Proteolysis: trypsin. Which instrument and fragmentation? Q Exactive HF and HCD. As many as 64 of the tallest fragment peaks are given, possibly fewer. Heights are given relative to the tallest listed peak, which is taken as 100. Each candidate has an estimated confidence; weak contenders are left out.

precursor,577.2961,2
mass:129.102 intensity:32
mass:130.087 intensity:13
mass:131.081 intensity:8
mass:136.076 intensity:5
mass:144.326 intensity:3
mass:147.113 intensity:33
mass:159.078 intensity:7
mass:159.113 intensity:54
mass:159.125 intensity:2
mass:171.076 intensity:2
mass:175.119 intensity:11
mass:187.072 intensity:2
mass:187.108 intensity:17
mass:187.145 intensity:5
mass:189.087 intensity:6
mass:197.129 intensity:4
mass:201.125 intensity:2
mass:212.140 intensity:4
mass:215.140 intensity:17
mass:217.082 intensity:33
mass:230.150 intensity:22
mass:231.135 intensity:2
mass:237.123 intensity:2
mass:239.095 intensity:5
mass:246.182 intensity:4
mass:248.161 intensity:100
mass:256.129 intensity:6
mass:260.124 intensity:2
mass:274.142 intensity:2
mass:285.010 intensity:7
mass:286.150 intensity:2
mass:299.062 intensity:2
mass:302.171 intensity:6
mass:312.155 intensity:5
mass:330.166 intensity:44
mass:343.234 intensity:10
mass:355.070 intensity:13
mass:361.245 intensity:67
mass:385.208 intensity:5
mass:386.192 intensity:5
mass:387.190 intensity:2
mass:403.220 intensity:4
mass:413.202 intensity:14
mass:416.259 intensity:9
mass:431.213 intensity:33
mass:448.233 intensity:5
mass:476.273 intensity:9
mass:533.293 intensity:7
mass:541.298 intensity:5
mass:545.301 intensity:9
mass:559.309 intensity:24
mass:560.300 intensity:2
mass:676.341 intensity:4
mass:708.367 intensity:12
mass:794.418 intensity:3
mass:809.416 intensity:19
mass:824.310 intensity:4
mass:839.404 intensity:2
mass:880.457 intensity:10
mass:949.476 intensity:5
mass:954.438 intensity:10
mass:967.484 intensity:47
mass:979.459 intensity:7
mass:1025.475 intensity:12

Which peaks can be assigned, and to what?
175.12: y1 +R
416.26: y3 +LQ
545.30: y4 +E
708.37: y5 +Y
809.42: y6 +T
880.46: y7 +A
967.48: y8 +S
187.11: b2 +SV
274.14: b3 +S
979.46: b9
286.15: y2-NH3
949.48: y8-H2O
256.13: b3-H2O
159.11: a2
260.12: int. SAT
136.08: immonium Y

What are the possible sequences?
SVSATYELQR
Certainty: 99%

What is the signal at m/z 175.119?
mz=175.119; ion=y1; description=the last residue (R), charge 1+

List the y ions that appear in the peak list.
y1, y3, y4, y5, y6, y7 and y8.

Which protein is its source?
Apolipoprotein B-100 (APOB, P04114), residues 1015 to 1024.

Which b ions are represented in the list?
b2, b3 and b9.